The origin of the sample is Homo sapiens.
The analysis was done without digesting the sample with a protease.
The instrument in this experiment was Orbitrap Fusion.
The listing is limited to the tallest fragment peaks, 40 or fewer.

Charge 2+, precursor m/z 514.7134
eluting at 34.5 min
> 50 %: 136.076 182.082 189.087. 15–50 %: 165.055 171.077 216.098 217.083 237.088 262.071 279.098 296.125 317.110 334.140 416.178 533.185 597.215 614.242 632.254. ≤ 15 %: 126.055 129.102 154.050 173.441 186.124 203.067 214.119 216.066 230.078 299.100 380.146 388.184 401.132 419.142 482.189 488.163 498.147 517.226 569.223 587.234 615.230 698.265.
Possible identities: {"SESDNVTNY": 0.99}
Modifications: none
Precursor error: +2.7 ppm
Share of listed intensity explained: 64%
Protein: Vezatin (VEZT, Q9HBM0)
Position in protein: 288-296
Species: Homo sapiens
Observed mass: 1027.412 Da
Ion assignments:
| m/z | ion |
|---|---|
| 136.076 | immonium Y |
| 182.082 | y1 |
| 186.124 | internal NV-CO |
| 189.087 | a2 |
| 203.067 | internal SD |
| 214.119 | internal NV |
| 216.098 | internal TN |
| 217.083 | b2 |
| 230.078 | internal DN |
| 279.098 | y2-NH3 |
| 296.125 | y2 |
| 299.100 | internal SDN-H2O |
| 317.110 | internal SDN |
| 380.146 | y3-NH3 |
| 401.132 | b4-H2O |
| 416.178 | internal SDNV |
| 419.142 | b4 |
| 533.185 | b5 |
| 614.242 | b6-H2O |
| 615.230 | b6-NH3 |
| 632.254 | b6 |